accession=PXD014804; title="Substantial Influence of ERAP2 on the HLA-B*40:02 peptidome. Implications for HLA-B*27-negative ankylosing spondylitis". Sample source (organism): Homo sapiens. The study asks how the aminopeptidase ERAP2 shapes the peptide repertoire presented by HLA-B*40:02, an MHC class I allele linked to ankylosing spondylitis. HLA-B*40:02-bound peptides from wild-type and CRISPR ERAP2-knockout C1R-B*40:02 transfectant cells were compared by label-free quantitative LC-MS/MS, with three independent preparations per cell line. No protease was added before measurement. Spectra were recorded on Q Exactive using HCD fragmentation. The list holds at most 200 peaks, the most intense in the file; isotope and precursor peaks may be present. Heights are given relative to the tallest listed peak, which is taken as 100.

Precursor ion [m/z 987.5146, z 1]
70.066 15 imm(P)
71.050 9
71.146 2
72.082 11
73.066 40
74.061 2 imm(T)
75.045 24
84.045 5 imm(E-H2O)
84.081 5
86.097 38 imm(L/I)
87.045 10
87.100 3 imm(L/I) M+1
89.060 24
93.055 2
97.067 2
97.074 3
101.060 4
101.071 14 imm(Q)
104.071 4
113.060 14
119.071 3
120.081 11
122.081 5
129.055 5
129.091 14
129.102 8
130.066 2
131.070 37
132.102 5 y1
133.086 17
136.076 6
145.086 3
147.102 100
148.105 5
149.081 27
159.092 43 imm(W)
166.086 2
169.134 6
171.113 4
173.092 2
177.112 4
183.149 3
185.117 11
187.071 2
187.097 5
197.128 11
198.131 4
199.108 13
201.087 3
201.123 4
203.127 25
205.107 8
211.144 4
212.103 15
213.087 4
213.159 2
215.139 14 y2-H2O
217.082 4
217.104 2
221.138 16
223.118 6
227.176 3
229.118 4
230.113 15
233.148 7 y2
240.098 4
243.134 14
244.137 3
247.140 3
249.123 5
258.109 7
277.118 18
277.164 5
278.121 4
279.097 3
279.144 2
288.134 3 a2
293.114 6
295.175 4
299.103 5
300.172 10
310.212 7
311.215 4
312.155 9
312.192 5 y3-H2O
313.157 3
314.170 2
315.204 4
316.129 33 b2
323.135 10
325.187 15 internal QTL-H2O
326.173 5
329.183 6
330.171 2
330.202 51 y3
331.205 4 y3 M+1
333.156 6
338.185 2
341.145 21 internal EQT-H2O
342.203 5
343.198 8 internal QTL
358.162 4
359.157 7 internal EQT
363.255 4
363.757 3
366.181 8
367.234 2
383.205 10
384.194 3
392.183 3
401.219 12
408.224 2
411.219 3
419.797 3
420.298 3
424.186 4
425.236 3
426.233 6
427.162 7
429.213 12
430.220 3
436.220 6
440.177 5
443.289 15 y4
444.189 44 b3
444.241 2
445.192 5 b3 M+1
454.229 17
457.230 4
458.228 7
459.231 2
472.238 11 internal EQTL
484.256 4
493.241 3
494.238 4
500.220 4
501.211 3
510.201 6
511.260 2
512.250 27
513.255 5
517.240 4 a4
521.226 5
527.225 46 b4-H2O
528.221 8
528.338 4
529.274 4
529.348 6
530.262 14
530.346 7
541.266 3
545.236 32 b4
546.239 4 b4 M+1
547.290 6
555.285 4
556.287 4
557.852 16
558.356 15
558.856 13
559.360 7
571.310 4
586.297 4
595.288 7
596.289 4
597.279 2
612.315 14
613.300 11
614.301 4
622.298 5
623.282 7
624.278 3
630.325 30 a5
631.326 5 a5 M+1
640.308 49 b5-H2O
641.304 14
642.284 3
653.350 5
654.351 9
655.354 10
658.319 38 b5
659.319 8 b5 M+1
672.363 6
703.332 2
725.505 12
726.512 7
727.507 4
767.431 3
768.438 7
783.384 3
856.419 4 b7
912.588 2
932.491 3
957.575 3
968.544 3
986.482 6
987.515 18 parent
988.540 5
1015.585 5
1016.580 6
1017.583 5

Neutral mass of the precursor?
A neutral mass of 986.507 Da follows from (m/z − 1.00728) × 1.

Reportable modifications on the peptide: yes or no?
No, nothing to report.

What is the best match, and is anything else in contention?
  WEQTLPTL: 0.99

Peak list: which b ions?
b2, b3, b4, b5 and b7.

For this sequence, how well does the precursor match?
The calculated value is m/z 987.5146, and the resulting error is 0.0 ppm.

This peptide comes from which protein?
Transient receptor potential cation channel subfamily V member 2 (TRPV2, Q9Y5S1), residues 714 to 721.

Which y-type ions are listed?
y1, y2, y3 and y4.